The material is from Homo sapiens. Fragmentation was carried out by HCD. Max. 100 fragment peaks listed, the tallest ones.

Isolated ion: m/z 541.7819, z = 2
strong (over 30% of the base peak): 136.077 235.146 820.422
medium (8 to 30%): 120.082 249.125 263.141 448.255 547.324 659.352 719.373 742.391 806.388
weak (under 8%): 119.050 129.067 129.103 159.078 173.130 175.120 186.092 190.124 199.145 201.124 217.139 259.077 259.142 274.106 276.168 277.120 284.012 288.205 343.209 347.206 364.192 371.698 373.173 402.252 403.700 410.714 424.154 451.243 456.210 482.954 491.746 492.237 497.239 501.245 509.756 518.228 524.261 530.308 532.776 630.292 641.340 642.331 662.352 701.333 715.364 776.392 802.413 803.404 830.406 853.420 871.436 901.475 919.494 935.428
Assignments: {"136.077": "Y immonium", "159.078": "TG internal", "173.130": "VT-28 internal", "175.120": "y(1)", "201.124": "VT internal", "235.146": "a(2)", "259.142": "y(2)-17", "263.141": "b(2)", "274.106": "TGN(deam) internal", "276.168": "y(2)", "347.206": "y(3)", "364.192": "b(3)", "373.173": "VTGN(deam) internal", "410.714": "y(8)^2", "448.255": "y(4)", "451.243": "y(9)-18^2", "518.228": "b(5)-18", "532.776": "precursor-18^2", "547.324": "y(5)", "662.352": "y(6)", "719.373": "y(7)", "802.413": "y(8)-18", "820.422": "y(8)", "901.475": "y(9)-18", "919.494": "y(9)"}
Possible sequences:
1) YVTGN(deam)VTATR, probability 0.99
Mods: deamidation on N5 | Elemental formula: C46H75N13O17 | Theoretical neutral mass: 1081.5404 Da | Mass error: +8.2 ppm | Bonds covered: 9 of 9 | Source protein: Protein FAM3B (FAM3B, P58499) | Taxon: Homo sapiens | Precursor neutral mass: 1081.549 Da | Order taken from the database: none